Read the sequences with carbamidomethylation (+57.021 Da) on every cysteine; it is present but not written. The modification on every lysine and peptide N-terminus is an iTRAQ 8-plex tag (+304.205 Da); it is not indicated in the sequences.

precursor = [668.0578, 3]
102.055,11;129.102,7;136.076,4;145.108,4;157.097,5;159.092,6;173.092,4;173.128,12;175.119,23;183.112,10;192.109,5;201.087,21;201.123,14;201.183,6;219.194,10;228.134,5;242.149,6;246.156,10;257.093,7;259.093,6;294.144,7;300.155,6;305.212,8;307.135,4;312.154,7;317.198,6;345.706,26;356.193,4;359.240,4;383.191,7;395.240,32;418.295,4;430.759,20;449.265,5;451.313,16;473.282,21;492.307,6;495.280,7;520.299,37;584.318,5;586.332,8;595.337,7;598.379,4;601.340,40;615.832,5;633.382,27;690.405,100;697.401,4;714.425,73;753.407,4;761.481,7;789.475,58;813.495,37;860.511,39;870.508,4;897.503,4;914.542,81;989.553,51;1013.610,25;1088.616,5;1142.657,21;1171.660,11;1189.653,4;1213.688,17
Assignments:
175.119 → y1 +R
246.156 → y2 +A
359.240 → y3 +L
473.282 → y4 +N
601.340 → y5 +Q
714.425 → y6 +L
813.495 → y7 +V
914.542 → y8 +T
1013.610 → y9 +V
1142.657 → y10 +E
1213.688 → y11 +A
449.265 → b2 +SG
520.299 → b3 +A
633.382 → b4 +I
690.405 → b5 +G
789.475 → b6 +V
860.511 → b7 +A
989.553 → b8 +E
1088.616 → b9 +V
584.318 → y5-NH3
697.401 → y6-NH3
897.503 → y8-NH3
1171.660 → b10-H2O
492.307 → a3
761.481 → a6
129.102 → internal GV-CO
157.097 → internal GV
173.092 → internal AE-CO
173.128 → internal VT-CO
183.112 → internal VT-H2O
201.087 → internal AE
201.123 → internal VT
228.134 → internal NL
242.149 → internal LQ
300.155 → internal VAE
356.193 → internal LQN
102.055 → Imm-E
305.212 → tag ion
Shortlist: {"SGAIGVAEVTVLQNLAR": "confident"}
Mods: only the fixed ones
Formula: C80[13C]7H152N25[15N]O27
Mass error: -0.5 ppm
Bond coverage: 15 of 16
Protein match: Acyl-coenzyme A oxidase (AOX1, B7FXZ0)
Protein's organism: Phaeodactylum tricornutum
Order not shown by the fragments: S1-G2

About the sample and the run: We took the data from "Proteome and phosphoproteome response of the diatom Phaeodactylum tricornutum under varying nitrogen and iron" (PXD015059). Species: Phaeodactylum tricornutum. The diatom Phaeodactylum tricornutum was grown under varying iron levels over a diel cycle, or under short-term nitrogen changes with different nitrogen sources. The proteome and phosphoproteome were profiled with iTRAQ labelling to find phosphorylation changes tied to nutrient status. Sample conditions: material: cells. The digest was prepared with trypsin. Acquired on LTQ Orbitrap Velos.